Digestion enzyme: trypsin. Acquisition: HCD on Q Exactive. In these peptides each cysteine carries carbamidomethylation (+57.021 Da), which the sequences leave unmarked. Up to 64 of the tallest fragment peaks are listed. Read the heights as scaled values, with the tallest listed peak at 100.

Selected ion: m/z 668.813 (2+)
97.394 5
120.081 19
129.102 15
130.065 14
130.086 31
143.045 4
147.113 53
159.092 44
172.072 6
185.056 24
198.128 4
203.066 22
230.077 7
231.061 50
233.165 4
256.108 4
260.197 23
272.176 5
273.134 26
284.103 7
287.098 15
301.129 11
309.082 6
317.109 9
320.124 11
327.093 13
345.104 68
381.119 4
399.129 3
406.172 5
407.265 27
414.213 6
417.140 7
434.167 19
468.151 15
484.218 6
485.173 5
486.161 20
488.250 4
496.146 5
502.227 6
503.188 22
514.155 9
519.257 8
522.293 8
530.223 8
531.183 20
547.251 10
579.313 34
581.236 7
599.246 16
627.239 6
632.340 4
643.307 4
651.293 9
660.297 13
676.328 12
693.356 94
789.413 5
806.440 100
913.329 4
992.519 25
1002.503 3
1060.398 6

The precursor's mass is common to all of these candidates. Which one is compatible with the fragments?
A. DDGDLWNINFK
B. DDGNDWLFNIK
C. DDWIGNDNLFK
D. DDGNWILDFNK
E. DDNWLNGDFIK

E, which is DDNWLNGDFIK.

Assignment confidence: 99%
Annotated peaks: 120.081 imm. F, 129.102 y_1-H2O, 130.086 y_1-NH3, 147.113 y_1, 159.092 imm. W, 172.072 internal NG, 203.066 a_2, 230.077 internal DN, 231.061 b_2, 260.197 y_2, 273.134 internal NW-CO, 287.098 internal NGD, 301.129 internal NW, 317.109 a_3, 320.124 internal GDF, 327.093 b_3-H2O, 345.104 b_3, 407.265 y_3, 414.213 internal NWL, 434.167 internal NGDF, 488.250 y_8-NH3^2+, 503.188 a_4, 514.155 b_4-NH3, 522.293 y_4, 531.183 b_4, 579.313 y_5, 627.239 b_5-NH3, 660.297 precursor-NH3^2+, 676.328 y_6-NH3, 693.356 y_6, 789.413 y_7-NH3, 806.440 y_7, 913.329 b_8-NH3, 992.519 y_8, 1060.398 b_9-NH3